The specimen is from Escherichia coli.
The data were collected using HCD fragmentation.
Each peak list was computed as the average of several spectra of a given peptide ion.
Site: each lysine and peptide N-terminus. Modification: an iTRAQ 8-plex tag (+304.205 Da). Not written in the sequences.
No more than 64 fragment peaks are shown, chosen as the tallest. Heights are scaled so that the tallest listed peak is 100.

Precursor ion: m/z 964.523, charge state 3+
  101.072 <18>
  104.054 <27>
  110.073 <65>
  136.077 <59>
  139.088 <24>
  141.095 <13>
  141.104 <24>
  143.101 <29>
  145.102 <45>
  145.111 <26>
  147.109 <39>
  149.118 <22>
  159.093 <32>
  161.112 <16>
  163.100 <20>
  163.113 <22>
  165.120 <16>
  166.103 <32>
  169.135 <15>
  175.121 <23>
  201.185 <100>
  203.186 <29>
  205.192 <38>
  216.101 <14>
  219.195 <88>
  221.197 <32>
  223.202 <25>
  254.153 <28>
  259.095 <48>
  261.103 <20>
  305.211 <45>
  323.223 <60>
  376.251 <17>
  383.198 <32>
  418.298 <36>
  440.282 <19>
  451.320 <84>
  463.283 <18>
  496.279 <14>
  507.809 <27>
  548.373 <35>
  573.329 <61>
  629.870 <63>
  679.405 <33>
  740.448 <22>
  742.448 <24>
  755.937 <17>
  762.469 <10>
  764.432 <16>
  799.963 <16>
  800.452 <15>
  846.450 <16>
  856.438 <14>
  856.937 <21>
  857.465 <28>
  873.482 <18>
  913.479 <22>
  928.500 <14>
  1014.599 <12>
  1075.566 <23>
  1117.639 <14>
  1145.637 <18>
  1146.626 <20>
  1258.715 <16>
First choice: LRPSGAAGMLVTSAEAFADYQK [0.99]
PTMs: only the fixed ones; Calculated mass: 2890.5472 Da; Explained intensity: 37%; Cleavages seen: 11 of 21; From protein: Bifunctional glutamine synthetase adenylyltransferase/adenylyl-removing enzyme (glnE, P30870); Location: 755-776; Species: Escherichia coli
Labelled peaks:
  101.072 <18> = imm. Q
  104.054 <27> = imm. M
  110.073 <65> = ?
  136.077 <59> = imm. Y
  139.088 <24> = ?
  141.095 <13> = ?
  141.104 <24> = ?
  143.101 <29> = ?
  145.102 <45> = ?
  145.111 <26> = ?
  147.109 <39> = ?
  149.118 <22> = ?
  159.093 <32> = ?
  161.112 <16> = ?
  163.100 <20> = ?
  163.113 <22> = ?
  165.120 <16> = ?
  166.103 <32> = ?
  169.135 <15> = ?
  175.121 <23> = ?
  201.185 <100> = ?
  203.186 <29> = ?
  205.192 <38> = ?
  216.101 <14> = internal SGA
  219.195 <88> = ?
  221.197 <32> = ?
  223.202 <25> = ?
  254.153 <28> = ?
  259.095 <48> = ?
  261.103 <20> = ?
  305.211 <45> = cleaved tag
  323.223 <60> = ?
  376.251 <17> = ?
  383.198 <32> = ?
  418.298 <36> = b1+
  440.282 <19> = ?
  451.320 <84> = y1+
  463.283 <18> = ?
  496.279 <14> = ?
  507.809 <27> = b8++
  548.373 <35> = ?
  573.329 <61> = b9++
  629.870 <63> = b10++
  679.405 <33> = b11++
  740.448 <22> = ?
  742.448 <24> = y3+
  755.937 <17> = ?
  762.469 <10> = ?
  764.432 <16> = b13-H2O++
  799.963 <16> = b14-H2O++
  800.452 <15> = b14-NH3++
  846.450 <16> = ?
  856.438 <14> = ?
  856.937 <21> = ?
  857.465 <28> = y4+
  873.482 <18> = b15++
  913.479 <22> = ?
  928.500 <14> = y5+
  1014.599 <12> = b8+
  1075.566 <23> = y6+
  1117.639 <14> = a9+
  1145.637 <18> = b9+
  1146.626 <20> = y7+
  1258.715 <16> = b10+